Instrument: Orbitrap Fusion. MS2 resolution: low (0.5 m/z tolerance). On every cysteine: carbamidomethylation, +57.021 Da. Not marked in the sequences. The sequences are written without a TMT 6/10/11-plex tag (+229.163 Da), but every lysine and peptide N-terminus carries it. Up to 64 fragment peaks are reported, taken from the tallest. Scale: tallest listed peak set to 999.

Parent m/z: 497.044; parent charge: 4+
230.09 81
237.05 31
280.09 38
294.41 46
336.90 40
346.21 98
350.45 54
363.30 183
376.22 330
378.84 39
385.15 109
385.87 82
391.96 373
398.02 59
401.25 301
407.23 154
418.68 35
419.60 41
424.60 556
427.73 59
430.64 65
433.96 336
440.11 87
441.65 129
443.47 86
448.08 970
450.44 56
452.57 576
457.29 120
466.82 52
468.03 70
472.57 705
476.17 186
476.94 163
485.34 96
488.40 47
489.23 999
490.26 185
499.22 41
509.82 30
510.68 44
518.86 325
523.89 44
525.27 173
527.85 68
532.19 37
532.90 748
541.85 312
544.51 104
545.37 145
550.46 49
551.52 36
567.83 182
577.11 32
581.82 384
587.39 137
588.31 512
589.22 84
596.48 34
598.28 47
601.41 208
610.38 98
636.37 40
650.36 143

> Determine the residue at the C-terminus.
K (lysine).

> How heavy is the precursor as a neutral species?
1984.147 Da, from (m/z − 1.00728) × 4.

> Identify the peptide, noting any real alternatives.
KIS(ph)LS(ph)LHVLK
Probability correct: 99%

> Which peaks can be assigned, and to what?
363.30 is y4²⁺; 376.22 is y1; 385.15 is b3-H3PO4²⁺; 441.65 is b4-H3PO4²⁺; 472.57 is precursor-H3PO4⁴⁺; 489.23 is y2; 490.26 is y2 13C; 525.27 is b5-H3PO4²⁺; 581.82 is b6-H3PO4²⁺; 587.39 is b1; 588.31 is y3; 589.22 is y3 13C; 650.36 is b7-H3PO4²⁺

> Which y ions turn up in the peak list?
y1, y2, y3 and y4.

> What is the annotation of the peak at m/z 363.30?
The peak at m/z 363.30 is assigned to y4²⁺, which represents the last 4 residues (HVLK), charge 2+.

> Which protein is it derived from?
Solute carrier organic anion transporter family member 1B3 (SLCO1B3, Q9NPD5), residues 291 to 300.